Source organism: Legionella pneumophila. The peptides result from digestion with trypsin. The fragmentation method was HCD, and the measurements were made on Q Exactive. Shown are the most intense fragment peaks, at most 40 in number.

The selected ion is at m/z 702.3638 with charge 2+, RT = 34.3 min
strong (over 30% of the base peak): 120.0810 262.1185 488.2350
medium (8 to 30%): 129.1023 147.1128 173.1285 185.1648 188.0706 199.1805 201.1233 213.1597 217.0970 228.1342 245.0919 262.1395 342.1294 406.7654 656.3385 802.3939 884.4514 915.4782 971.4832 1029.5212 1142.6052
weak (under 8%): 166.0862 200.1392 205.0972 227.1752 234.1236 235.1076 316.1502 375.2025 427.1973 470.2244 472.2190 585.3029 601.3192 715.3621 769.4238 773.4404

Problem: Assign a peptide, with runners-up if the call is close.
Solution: FNLNLSNIPEDK, 99%

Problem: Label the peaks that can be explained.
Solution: 488.2350 y4; 120.0810 immonium F; 262.1185 b2; 802.3939 y7; 173.1285 int. LS-CO; 1029.5212 y9; 201.1233 int. LS; 262.1395 y2; 228.1342 int. NL; 915.4782 y8; 245.0919 b2-NH3; 147.1128 y1; 129.1023 y1-H2O; 342.1294 int. PED; 375.2025 b3; 470.2244 y4-H2O; 200.1392 int. NL-CO; 585.3029 b5-NH3; 472.2190 b4-NH3; 715.3621 y6; 601.3192 y5; 234.1236 a2

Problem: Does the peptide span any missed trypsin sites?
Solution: No missed sites.

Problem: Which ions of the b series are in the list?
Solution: b2 and b3.

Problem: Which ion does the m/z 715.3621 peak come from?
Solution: That's y6 at m/z 715.3621, in other words the last 6 residues (NIPEDK), charge 1+.

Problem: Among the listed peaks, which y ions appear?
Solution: y1, y2, y4, y5, y6, y7, y8 and y9.